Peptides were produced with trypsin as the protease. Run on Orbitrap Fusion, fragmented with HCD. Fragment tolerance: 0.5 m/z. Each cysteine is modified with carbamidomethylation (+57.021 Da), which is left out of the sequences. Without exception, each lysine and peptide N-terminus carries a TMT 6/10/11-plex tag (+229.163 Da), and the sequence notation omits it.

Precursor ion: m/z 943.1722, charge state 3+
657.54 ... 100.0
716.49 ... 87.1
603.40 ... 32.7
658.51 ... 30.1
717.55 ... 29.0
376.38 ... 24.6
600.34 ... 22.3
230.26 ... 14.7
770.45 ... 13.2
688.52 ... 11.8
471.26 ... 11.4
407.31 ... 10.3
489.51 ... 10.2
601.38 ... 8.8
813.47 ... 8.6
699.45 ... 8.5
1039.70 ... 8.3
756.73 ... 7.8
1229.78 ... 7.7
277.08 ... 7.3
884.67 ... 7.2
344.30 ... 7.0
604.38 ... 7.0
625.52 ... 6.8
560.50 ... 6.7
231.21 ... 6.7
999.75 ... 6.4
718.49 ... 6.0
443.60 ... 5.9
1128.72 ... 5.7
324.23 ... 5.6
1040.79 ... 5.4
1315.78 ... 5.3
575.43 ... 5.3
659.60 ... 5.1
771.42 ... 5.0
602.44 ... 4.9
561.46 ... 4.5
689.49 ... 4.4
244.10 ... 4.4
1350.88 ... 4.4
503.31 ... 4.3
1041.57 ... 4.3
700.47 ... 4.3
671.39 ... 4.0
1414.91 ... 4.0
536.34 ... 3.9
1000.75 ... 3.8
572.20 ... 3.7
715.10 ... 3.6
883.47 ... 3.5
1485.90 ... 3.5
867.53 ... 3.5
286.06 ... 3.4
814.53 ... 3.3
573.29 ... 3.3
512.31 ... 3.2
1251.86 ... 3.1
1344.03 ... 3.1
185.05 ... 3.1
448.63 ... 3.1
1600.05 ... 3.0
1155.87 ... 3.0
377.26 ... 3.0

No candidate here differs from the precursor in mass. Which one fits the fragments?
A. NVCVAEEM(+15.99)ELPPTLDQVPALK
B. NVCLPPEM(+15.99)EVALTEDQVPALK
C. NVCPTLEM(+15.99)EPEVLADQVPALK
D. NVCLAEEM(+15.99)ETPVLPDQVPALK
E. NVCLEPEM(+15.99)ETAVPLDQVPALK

Answer B: NVCLPPEM(+15.99)EVALTEDQVPALK. The matched b and y ions number 10 for A, 18 for B, 11 for C, 11 for D and 11 for E.

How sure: 99%
Fragment matches: 376.38 -> y1; 489.51 -> y2; 560.50 -> y3; 657.54 -> y4; 756.73 -> y5; 884.67 -> y6; 999.75 -> y7; 1128.72 -> y8; 1229.78 -> y9; 344.30 -> b1; 603.40 -> b3; 716.49 -> b4; 813.47 -> b5; 407.31 -> b5^2; 1039.70 -> b7; 1315.78 -> b9; 1414.91 -> b10; 1485.90 -> b11; 575.43 -> a3; 688.52 -> a4; 377.26 -> y1 isotope; 604.38 -> b3 isotope; 658.51 -> y4 isotope; 717.55 -> b4 isotope; 814.53 -> b5 isotope; 1000.75 -> y7 isotope; 1040.79 -> b7 isotope